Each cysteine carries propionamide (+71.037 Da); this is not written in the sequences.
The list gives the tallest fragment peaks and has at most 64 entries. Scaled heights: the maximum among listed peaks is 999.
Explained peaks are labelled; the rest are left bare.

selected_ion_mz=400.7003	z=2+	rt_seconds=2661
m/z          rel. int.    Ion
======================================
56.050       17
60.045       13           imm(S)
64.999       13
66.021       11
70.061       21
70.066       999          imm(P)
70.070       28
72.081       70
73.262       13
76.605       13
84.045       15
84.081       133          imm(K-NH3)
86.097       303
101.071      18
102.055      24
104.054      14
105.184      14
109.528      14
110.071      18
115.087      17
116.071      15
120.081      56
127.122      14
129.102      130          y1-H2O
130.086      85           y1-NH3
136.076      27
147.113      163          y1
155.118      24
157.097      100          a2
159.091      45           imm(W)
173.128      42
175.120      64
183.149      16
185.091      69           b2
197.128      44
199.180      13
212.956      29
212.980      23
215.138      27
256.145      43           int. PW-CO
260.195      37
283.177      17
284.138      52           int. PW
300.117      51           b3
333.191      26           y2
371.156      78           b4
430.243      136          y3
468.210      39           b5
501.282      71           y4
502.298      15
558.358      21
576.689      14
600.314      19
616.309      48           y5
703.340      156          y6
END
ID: PSDAPWK
Probability correct: 99%
Next best: nothing close
Modifications: none
Molecular formula: C37H53N9O11
Mass error: -0.5 ppm
Matched intensity: 68%
Bond coverage: 6 of 6
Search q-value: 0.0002
Taxon: Bos taurus
Specificity: one end was not made by the enzyme
Residues the ladder does not order: none

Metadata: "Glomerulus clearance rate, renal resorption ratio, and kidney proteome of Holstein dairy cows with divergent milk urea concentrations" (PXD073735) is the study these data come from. The sample was obtained from Bos taurus. Experimental condition: strain: German Holstein; material: kidney cortex and medulla; medium: total mixed ration, 15% crude protein. Protease used: trypsin. Instrument for these spectra: Q Exactive HF.